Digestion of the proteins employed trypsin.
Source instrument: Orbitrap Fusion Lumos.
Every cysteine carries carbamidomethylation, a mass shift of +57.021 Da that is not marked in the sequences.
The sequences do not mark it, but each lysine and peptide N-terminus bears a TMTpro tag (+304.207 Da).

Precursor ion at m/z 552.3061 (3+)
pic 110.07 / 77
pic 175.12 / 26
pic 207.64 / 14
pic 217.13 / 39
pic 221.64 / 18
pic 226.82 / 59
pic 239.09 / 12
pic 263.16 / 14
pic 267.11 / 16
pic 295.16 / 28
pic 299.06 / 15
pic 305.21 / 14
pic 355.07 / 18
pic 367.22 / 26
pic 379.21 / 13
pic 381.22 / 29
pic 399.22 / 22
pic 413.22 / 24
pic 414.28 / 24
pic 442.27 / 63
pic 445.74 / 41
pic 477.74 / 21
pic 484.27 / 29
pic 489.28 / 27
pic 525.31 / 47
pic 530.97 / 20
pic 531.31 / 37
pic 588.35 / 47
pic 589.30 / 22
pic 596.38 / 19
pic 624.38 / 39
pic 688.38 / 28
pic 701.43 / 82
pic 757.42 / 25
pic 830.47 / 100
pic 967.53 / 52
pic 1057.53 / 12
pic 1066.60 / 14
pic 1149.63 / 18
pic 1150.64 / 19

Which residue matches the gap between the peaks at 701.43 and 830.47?
Subtraction gives 129.04, which matches the residue mass of glutamate (E) (129.04).

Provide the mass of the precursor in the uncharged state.
1653.896 Da, where the mass equals 3 times (m/z − 1.00728).

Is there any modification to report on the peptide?
Yes, specifically oxidation on M2.

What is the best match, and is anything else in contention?
HM[+15.9949]VHELVSNLR, probability 99%

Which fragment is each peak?
immonium H 110.07, y1 175.12, b1++ 221.64, HE internal 267.11, b2++ 295.16, whole tag 305.21, b4++ 413.22, a1 414.28, b1 442.27, b5++ 477.74, y8++ 484.27, y4 489.28, b2-CH4SO 525.31, precursor-CH4SO+++ 530.97, precursor-CH4SO+++ iso1 531.31, y5 588.35, b2 589.30, b3-CH4SO 624.38, b3 688.38, y6 701.43, y7 830.47, y8 967.53, y9 1066.60, y10-CH4SO 1149.63, y10-CH4SO iso1 1150.64

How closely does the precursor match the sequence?
Against the calculated m/z of 552.3055, the error is +1.2 ppm.